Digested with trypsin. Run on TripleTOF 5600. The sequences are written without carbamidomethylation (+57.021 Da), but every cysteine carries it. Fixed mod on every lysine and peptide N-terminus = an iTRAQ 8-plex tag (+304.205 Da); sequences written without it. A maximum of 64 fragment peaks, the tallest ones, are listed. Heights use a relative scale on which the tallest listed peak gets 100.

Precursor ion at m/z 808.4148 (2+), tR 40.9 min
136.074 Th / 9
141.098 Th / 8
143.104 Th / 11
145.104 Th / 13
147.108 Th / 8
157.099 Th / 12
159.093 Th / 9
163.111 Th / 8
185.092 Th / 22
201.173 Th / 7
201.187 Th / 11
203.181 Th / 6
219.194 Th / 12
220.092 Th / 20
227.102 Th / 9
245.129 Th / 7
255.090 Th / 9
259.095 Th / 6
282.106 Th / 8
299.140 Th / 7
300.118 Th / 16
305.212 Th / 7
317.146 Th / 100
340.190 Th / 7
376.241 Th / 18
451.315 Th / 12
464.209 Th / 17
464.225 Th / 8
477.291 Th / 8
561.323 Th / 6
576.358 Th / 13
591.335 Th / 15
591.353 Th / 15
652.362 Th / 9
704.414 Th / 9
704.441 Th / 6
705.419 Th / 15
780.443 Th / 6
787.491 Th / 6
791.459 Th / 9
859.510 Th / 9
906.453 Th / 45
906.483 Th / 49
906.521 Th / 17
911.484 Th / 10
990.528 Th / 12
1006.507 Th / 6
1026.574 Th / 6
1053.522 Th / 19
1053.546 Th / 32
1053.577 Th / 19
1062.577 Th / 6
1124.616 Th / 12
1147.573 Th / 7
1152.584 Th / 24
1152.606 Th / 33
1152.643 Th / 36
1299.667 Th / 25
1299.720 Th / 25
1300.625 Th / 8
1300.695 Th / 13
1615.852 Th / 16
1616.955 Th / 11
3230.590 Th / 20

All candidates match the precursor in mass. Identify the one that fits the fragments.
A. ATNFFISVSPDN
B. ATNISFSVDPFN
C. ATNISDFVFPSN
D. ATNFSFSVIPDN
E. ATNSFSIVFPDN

Answer: C
Count of matched b and y ions: 2 for A, 5 for B, 11 for C, 2 for D and 3 for E.

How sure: 0.99
Interpreted peaks: 220.092: y2 | 299.140: y3-H2O | 300.118: y3-NH3 | 305.212: intact tag | 317.146: y3 | 376.241: b1 | 464.209: y4 | 477.291: b2 | 591.335: b3 | 704.414: b4 | 791.459: b5 | 906.483: b6 | 1053.546: b7 | 1124.616: a8 | 1152.606: b8 | 1299.667: b9